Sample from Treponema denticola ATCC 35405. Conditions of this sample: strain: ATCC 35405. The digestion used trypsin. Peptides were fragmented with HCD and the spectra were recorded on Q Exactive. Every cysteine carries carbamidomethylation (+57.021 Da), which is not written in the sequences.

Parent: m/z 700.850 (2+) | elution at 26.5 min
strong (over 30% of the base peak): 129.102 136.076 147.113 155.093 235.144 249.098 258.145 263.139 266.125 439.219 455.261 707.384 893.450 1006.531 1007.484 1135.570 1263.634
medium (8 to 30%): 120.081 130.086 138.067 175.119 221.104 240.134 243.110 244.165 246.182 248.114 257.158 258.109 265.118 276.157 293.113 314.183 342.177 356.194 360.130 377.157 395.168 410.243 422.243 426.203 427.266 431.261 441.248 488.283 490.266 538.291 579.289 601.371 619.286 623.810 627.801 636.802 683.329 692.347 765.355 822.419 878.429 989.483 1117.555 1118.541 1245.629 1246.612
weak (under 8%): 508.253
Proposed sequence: HQEIADREFQK [almost certain, 99%]
Modifications: none; Formula: C60H93N19O20; Monoisotopic mass: 1399.6844 Da; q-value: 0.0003; From protein: peptidoglycan glycosyltransferase (TDE_1741, Q73LX1); Protein positions: 309-319; Residues the ladder does not order: R7-E8, F9-Q10
Fragment ions: F immonium = 120.08, y(1)-H2O = 129.10, y(1)-NH3 = 130.09, y(1) = 147.11, b(2)-H2O = 248.11, b(2)-NH3 = 249.10, internal QE = 258.11, y(2)-NH3 = 258.15, b(2) = 266.13, b(3)-H2O = 377.16, b(3) = 395.17, y(3) = 422.24, b(4) = 508.25, b(5) = 579.29, b(10)-NH3^2+ = 619.29, y(10)-NH3^2+ = 623.81, b(10)^2+ = 627.80, y(5) = 707.38, y(6) = 822.42, y(7) = 893.45, y(8) = 1006.53, y(9)-H2O = 1117.56, y(9)-NH3 = 1118.54, y(9) = 1135.57, y(10)-H2O = 1245.63, y(10)-NH3 = 1246.61, y(10) = 1263.63